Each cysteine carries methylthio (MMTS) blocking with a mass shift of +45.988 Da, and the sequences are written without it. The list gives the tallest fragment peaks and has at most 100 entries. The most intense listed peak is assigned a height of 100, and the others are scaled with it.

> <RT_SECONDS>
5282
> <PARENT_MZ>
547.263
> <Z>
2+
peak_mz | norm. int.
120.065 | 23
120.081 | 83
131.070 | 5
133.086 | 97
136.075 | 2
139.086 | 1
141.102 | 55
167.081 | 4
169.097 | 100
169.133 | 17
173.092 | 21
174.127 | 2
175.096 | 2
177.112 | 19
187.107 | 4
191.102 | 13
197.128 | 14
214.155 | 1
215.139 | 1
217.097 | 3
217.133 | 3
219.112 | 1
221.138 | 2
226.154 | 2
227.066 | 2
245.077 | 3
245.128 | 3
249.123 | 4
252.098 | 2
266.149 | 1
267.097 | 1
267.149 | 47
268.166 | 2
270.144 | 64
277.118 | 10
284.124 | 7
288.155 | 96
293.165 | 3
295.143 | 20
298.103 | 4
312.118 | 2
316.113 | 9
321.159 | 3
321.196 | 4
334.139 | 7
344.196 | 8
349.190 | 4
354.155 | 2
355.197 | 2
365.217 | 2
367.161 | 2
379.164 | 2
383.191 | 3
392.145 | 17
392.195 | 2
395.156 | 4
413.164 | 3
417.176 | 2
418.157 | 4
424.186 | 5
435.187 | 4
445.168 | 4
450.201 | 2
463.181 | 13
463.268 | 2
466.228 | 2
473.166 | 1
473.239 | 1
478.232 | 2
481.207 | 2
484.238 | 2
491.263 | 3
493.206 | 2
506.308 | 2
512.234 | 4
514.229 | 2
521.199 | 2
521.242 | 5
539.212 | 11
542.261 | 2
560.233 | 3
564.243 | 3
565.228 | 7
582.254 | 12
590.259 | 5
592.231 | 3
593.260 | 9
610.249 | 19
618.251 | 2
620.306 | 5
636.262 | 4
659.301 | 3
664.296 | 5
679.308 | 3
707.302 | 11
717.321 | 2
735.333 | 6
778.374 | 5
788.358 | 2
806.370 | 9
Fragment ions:
y1+: 120.065
y2+: 191.102
y3+: 288.155
b2+: 295.143
b3+: 424.186
b4+: 539.212
b5+: 610.249
b6+: 707.302
b7+: 806.370
y2-H2O+: 173.092
y3-H2O+: 270.144
b4-H2O+: 521.199
b7-H2O+: 788.358
a2+: 267.149
a5+: 582.254
a6+: 679.308
a7+: 778.374
internal-AP-CO: 141.102
internal-AP: 169.097
internal-PV-CO: 169.133
internal-PV: 197.128
internal-ED-H2O: 227.066
internal-ED: 245.077
internal-FE-CO: 249.123
internal-APV: 268.166
internal-FE: 277.118
internal-DAP: 284.124
internal-EDA-H2O: 298.103
internal-EDA: 316.113
internal-APVP: 365.217
internal-DAPV: 383.191
internal-FED: 392.145
internal-EDAP: 413.164
internal-FEDA: 463.181
imm F: 120.081
Ranked matches:
#1 FFEDAPVPAT, near certain, 99%
Molecular formula: C52H72N10O16
Monoisotopic mass: 1092.5128 Da
Cleavages seen: 8 of 9
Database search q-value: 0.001
From protein: Ribulose bisphosphate carboxylase/oxygenase activase, chloroplastic (Mp_3g03990, A0AAF6AX84)
Residues: 436-445
Taxon: Marchantia polymorpha
Peptide ends: one end was not made by the enzyme

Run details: The sample material stems from Marchantia polymorpha. Peptides were generated by digestion with trypsin. Precursors were fragmented using HCD; instrument: Orbitrap Exploris 480.